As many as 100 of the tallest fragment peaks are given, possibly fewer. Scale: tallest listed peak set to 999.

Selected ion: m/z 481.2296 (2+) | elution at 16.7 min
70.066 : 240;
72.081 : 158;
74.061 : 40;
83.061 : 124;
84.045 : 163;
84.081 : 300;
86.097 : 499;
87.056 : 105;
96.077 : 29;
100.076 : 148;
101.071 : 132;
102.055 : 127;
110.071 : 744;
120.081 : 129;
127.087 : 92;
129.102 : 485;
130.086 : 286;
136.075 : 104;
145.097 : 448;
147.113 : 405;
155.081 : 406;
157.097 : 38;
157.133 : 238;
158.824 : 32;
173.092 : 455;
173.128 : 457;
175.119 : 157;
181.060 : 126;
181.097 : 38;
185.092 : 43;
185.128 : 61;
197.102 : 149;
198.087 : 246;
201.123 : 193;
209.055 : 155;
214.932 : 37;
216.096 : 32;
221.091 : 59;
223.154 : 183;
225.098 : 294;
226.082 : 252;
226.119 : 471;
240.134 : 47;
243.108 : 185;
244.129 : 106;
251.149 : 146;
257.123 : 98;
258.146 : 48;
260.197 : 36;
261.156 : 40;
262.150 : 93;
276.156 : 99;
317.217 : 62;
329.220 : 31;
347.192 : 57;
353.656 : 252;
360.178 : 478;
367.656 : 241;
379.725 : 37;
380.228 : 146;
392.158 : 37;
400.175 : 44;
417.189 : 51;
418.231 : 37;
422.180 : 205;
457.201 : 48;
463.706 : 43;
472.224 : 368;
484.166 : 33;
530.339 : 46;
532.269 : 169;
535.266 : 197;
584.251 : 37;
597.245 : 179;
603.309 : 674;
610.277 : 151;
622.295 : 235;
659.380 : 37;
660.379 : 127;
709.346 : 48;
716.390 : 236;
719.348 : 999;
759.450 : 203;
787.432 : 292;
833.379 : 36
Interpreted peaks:
175.119: y1 +R
262.150: y2 +S
422.180: y3 +C[Carbamidomethyl]
535.266: y4 +L
622.295: y5 +S
719.348: y6 +P
360.178: y6 2+
243.108: b2 +QN
225.098: b2-H2O
226.082: b2-NH3
101.071: a1
472.224: precursor-H2O 2+
70.066: imm(P)
84.045: imm(Q-NH3)
86.097: imm(L/I)
87.056: imm(N)
Candidate peptides:
  QNPSLC[Carbamidomethyl]SR - 0.99
PTMs: carbamidomethylation on C6
Formula: C37H64N14O14S
Precursor error: -0.1 ppm
Share of listed intensity explained: 29%
Backbone bonds with an ion: 6 of 7
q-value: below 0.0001
Precursor neutral mass: 960.445 Da
Order not shown by the fragments: Q1-N2
Likely co-fragmented peptide: ATAIANAAEK/2 at m/z 480.26, with y1 147.113, b2 173.092, b3 244.129, y2 276.156, y3 347.192, y4 418.231, y5 532.269, y6 603.309, y7 716.390, y8 787.432

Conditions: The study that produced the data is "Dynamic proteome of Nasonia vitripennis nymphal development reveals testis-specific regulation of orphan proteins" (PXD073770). Material from Nasonia vitripennis was analysed. The protease here was trypsin. Spectra from Q Exactive HF.